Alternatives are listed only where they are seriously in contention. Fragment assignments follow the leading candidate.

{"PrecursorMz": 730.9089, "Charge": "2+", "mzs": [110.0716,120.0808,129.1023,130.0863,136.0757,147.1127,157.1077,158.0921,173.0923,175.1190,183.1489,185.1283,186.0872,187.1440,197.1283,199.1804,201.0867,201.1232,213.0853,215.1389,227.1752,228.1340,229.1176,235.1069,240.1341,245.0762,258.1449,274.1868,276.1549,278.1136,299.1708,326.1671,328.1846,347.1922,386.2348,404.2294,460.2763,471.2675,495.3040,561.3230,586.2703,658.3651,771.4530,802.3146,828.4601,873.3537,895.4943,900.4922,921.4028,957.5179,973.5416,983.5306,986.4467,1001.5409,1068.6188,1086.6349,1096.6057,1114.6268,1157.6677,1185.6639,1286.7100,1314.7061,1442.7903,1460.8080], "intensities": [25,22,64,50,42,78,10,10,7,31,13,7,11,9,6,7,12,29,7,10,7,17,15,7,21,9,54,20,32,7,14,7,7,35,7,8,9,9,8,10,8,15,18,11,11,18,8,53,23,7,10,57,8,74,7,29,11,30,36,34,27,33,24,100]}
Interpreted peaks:
129.10 → y1-H2O+
130.09 → y1-NH3+
136.08 → imm(Y)
147.11 → y1+
173.09 → int. AE-CO
185.13 → int. LA
187.14 → int. TL-CO
197.13 → int. TL-H2O
201.09 → int. AE
215.14 → int. TL
258.14 → y2-H2O+
276.15 → y2+
347.19 → y3+
460.28 → y4+
495.30 → b4+
561.32 → y5+
658.37 → b5+
771.45 → b6+
900.49 → b7+
973.54 → a8+
983.53 → b8-H2O+
1001.54 → b8+
1086.63 → a9+
1096.61 → b9-H2O+
1114.63 → b9+
1157.67 → a10+
1185.66 → b10+
1286.71 → y11-H2O+
1314.71 → b11+
1460.81 → parent+
Best candidate: RPLQYLETLAEK (prob. 99%)
Modifications: none | Formula: C66H109N17O20 | Calculated monoisotopic mass: 1459.8035 Da | Intensity explained: 68% | Cleavages seen: 8 of 11 | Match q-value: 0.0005

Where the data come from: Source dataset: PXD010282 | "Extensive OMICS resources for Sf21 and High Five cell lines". Species listed for the study: Spodoptera frugiperda and Trichoplusia ni. Sample conditions: strain: Sf21; material: cells; extract: tryptic peptides, high pH reversed-phase prefractionated; method: MaxQuant Andromeda peak list, HCD FTMS. Digest: trypsin. Processing: isotope clusters collapsed and converted to charge 1; other peaks left as measured.